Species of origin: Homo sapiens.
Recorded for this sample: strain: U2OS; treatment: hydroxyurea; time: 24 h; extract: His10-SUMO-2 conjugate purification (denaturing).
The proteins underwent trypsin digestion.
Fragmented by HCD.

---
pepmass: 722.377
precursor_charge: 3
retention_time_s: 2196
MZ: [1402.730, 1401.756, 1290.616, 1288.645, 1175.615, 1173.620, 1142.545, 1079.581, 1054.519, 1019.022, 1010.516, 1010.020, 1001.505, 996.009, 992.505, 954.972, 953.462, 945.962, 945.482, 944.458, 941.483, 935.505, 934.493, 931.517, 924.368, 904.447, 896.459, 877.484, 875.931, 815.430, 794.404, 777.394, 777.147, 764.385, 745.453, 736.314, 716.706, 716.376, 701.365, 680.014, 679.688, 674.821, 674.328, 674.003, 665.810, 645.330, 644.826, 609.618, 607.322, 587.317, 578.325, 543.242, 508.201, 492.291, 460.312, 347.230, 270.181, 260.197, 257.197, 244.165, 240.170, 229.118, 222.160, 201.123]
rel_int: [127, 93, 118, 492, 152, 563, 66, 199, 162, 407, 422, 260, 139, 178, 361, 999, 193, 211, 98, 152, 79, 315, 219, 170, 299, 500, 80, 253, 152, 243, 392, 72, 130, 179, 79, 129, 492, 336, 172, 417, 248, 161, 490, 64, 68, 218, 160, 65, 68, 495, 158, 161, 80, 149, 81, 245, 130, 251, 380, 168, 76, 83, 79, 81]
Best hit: KKTGYGELN(+0.98)GNAGEREISLK
Reliability: 0.99
PTMs: deamidation on N9; Explained intensity: 65%; Protein's organism: Homo sapiens; Observed mass: 2164.109 Da
Annotation: 260.197 (y2), 347.230 (y3), 460.312 (y4), 745.453 (y6), 931.517 (y8), 1173.620 (y11), 587.317 (y11²⁺), 1288.645 (y12), 644.826 (y12²⁺), 1401.756 (y13), 701.365 (y13²⁺), 794.404 (y15²⁺), 875.931 (y16²⁺), 904.447 (y17²⁺), 954.972 (y18²⁺), 1019.022 (y19²⁺), 257.197 (b2), 578.325 (b5), 764.385 (b7), 877.484 (b8), 992.505 (b9), 953.462 (b18²⁺), 1010.020 (b19²⁺), 945.962 (y18-H2O²⁺), 1010.516 (y19-NH3²⁺), 240.170 (b2-NH3), 944.458 (b18-H2O²⁺), 1001.505 (b19-NH3²⁺), 716.376 (prec-H2O³⁺), 716.706 (prec-NH3³⁺), 201.123 (IS internal), 229.118 (LN(+0.98) internal), 645.330 (y12²⁺ M+1)